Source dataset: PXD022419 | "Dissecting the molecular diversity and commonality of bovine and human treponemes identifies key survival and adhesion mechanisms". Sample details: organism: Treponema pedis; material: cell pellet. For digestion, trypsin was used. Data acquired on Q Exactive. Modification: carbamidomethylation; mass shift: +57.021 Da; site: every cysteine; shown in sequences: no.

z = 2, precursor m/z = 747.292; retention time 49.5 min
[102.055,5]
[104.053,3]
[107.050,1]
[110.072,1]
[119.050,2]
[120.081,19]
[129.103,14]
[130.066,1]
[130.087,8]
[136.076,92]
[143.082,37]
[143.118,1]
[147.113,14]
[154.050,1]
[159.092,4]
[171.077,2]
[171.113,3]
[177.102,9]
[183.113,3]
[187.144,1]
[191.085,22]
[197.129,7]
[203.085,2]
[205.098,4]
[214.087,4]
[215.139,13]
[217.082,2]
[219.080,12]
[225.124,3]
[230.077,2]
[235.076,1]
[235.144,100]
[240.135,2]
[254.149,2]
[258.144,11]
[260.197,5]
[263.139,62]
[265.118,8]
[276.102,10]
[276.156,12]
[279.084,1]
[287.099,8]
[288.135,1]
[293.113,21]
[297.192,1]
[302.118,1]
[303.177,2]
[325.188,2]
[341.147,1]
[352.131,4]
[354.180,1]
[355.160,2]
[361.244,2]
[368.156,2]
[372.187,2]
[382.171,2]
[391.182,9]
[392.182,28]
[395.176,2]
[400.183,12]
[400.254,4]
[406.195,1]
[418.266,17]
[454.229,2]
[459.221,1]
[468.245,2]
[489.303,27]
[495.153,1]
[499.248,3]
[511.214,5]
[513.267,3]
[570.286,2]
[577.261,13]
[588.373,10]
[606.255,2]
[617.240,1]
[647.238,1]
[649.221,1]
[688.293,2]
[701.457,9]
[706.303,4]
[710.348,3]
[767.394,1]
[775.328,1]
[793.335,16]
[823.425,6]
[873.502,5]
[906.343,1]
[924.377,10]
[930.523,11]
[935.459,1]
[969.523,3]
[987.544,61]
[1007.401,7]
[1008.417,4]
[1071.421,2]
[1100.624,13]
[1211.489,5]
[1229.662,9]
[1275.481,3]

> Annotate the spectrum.
147.113 y1, 276.156 y2, 391.182 y3, 577.261 y4, 706.303 y5, 793.335 y6, 924.377 y7, 1071.421 y8, 219.080 b2, 276.102 b3, 129.103 y1-H2O, 130.087 y1-NH3, 258.144 y2-H2O, 688.293 y5-H2O, 775.328 y6-H2O, 191.085 a2, 102.055 immonium E, 104.053 immonium M, 120.081 immonium F, 159.092 immonium W

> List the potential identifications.
SMGFM[Oxidation]MSEWDEK (secure, 98%)
Probable co-eluting peptide: VYEIGGGDLVAGTIK/2 at m/z 746.41, with 260.197 y2, 263.139 b2, 361.244 y3, 392.182 b3, 418.266 y4, 489.303 y5, 588.373 y6, 701.457 y7, 873.502 y9, 930.523 y10, 987.544 y11, 1100.624 y12